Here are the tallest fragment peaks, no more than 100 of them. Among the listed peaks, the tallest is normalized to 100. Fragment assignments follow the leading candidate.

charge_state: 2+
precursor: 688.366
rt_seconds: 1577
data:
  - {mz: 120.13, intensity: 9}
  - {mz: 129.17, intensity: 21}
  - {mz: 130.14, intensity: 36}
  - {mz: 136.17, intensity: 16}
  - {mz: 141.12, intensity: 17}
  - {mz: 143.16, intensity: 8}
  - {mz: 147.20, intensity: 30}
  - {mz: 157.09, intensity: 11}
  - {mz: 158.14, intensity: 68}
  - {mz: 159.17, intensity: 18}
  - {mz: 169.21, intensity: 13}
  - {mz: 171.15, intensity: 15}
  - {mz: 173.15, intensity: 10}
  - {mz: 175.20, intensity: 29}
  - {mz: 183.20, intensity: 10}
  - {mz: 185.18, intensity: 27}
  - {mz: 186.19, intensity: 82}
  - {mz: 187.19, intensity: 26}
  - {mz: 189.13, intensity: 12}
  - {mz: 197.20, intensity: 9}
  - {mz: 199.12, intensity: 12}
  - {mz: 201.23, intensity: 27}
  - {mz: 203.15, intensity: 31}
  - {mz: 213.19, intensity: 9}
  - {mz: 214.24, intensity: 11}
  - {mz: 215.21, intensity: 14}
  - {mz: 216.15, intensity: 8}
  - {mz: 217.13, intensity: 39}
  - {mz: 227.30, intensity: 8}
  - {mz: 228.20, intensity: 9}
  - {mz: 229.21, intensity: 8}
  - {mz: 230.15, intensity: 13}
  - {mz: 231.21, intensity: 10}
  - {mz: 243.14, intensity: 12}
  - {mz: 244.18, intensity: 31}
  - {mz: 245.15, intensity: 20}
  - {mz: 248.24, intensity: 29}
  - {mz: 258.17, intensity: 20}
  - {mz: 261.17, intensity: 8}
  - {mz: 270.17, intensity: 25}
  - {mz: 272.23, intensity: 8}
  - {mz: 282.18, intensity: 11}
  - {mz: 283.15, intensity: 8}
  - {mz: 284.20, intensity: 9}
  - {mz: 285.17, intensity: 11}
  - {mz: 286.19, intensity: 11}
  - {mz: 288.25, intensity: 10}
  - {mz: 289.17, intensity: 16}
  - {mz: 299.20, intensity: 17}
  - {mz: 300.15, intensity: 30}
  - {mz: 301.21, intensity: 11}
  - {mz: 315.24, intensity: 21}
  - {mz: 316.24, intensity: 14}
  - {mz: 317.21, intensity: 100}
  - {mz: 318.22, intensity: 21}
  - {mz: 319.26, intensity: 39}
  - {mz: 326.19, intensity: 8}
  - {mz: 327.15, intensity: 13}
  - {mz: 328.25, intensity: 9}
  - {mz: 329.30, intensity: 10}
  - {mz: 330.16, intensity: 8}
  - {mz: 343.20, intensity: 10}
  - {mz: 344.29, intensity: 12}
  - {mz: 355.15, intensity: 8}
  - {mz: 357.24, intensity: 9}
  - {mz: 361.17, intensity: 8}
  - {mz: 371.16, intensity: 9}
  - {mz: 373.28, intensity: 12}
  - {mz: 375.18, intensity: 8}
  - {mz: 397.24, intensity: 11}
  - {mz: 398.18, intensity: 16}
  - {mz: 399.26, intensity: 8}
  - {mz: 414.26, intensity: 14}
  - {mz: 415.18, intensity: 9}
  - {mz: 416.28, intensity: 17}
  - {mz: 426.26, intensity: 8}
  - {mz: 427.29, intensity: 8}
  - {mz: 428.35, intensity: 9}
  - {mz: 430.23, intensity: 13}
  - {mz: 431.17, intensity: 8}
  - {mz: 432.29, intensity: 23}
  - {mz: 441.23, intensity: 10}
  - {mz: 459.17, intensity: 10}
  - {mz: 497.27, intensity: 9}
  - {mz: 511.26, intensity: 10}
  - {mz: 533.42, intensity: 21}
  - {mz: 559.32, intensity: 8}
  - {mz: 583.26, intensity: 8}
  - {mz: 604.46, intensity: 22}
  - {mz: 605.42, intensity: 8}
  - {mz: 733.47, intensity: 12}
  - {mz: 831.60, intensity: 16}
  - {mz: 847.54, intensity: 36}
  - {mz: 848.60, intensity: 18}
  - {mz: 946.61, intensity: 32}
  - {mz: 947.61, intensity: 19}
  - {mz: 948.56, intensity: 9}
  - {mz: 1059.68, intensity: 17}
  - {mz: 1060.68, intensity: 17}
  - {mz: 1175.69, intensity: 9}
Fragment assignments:
147.20 → y1 +K
248.24 → y2 +T
319.26 → y3 +A
432.29 → y4 +L
533.42 → y5 +T
604.46 → y6 +A
733.47 → y7 +E
847.54 → y8 +N
946.61 → y9 +V
1059.68 → y10 +L
186.19 → b2 +NA
317.21 → b3 +M
430.23 → b4 +L
129.17 → y1-18
130.14 → y1-17
169.21 → b2-17
299.20 → b3-18
300.15 → b3-17
511.26 → b5-18
158.14 → a2
289.17 → a3
605.42 → y6 13C
848.60 → y8 13C
947.61 → y9 13C
Matches:
1. NAMLVNEATLATK - firm, 99%
Modified residues: none
Formula: C58H102N16O20S
Calculated monoisotopic mass: 1374.7177 Da
Explained intensity: 42%
Backbone bonds with an ion: 11 of 12
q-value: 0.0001
Protein: Vesicle-associated membrane protein-associated protein B (409934, A0A7M7R435)
Taxon: Apis mellifera
Measured neutral mass: 1374.717 Da

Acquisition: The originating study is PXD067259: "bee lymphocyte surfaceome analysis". Origin (species): Apis mellifera. Experimental condition: material: hemocytes; extract: cell-surface tryptic shaving peptides. The peptides result from digestion with trypsin. Instrument: Orbitrap Exploris 240, HCD. Fragment m/z values are accurate only to about 0.5.